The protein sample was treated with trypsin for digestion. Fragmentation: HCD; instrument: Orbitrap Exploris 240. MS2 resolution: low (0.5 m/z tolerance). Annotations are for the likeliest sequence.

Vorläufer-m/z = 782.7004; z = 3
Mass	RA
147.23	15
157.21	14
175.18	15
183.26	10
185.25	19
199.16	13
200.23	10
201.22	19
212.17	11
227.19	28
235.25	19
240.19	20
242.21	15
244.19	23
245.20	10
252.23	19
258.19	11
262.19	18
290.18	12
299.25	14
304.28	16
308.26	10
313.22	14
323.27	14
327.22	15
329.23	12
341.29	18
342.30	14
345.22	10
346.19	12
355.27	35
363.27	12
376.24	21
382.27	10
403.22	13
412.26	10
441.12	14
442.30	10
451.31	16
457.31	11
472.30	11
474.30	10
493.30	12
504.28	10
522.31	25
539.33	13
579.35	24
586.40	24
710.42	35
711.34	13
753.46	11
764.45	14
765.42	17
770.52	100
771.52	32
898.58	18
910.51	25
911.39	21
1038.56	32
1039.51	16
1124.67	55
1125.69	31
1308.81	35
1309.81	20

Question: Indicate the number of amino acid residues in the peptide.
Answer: Residues: 22.

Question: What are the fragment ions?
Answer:
* 175.18 = y1
* 376.24 = y3
* 586.40 = y5
* 770.52 = y7
* 898.58 = y8
* 1124.67 = y10
* 1308.81 = y12
* 252.23 = b2
* 323.27 = b3
* 451.31 = b4
* 522.31 = b5
* 579.35 = b6
* 290.18 = b6++
* 710.42 = b7
* 910.51 = b9
* 1038.56 = b10
* 157.21 = y1-H2O
* 472.30 = y4-NH3
* 504.28 = b5-H2O
* 764.45 = b8-NH3
* 753.46 = y7-NH3 or a8
* 711.34 = b7 iso1
* 771.52 = y7 iso1
* 1039.51 = b10 iso1
* 1125.69 = y10 iso1
* 1309.81 = y12 iso1

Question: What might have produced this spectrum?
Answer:
- NHAQAGMAEQPSPEQPSPISNR, 99%

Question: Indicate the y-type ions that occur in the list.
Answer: y1, y3, y5, y7, y8, y10 and y12.

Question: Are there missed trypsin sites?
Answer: There are none.